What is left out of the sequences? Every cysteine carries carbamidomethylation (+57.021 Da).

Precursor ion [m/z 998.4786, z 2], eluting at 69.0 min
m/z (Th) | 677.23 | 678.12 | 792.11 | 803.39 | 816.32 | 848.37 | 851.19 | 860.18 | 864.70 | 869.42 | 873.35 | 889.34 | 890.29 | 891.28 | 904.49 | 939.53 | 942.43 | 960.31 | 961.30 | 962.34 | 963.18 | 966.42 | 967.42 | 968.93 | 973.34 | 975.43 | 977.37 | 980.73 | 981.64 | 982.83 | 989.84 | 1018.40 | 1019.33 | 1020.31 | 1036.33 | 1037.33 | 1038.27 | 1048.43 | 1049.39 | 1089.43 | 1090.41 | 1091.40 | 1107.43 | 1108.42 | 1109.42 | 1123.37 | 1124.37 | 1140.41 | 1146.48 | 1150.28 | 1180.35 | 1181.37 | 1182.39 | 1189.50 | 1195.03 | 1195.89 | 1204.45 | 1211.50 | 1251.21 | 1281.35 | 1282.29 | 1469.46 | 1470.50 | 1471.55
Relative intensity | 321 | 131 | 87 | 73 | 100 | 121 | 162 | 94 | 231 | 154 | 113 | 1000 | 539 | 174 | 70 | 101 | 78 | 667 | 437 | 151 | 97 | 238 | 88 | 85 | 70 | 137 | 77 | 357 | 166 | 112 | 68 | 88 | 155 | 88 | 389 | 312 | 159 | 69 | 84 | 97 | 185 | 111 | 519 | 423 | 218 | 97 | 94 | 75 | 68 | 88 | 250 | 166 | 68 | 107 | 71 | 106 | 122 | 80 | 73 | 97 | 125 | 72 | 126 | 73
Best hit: SNVILGMTGYAPDPEEFR [0.99]
Intensity explained: 61%; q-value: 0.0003; Precursor neutral mass: 1994.943 Da
Identified fragments: {"y5": 677.23, "y5 M+1": 678.12, "y6 or y14++": 792.11, "b8": 816.32, "y15++": 848.37, "b9": 873.35, "y7": 889.34, "y7 M+1": 890.29, "y8-H2O": 942.43, "y8": 960.31, "y8 M+1": 961.30, "b10-H2O": 1018.40, "b10-NH3": 1019.33, "b10-NH3 M+1": 1020.31, "b10": 1036.33, "b10 M+1": 1037.33, "b11-H2O": 1089.43, "b11-NH3": 1090.41, "b11-NH3 M+1": 1091.40, "b11": 1107.43, "b11 M+1": 1108.42, "y9": 1123.37, "y10": 1180.35, "y10 M+1": 1181.37, "b12": 1204.45, "y11": 1281.35, "y13": 1469.46}

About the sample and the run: The digestion used trypsin. Fragmentation was carried out by CID. Fragments were measured at unit resolution, so match them within 0.5 m/z.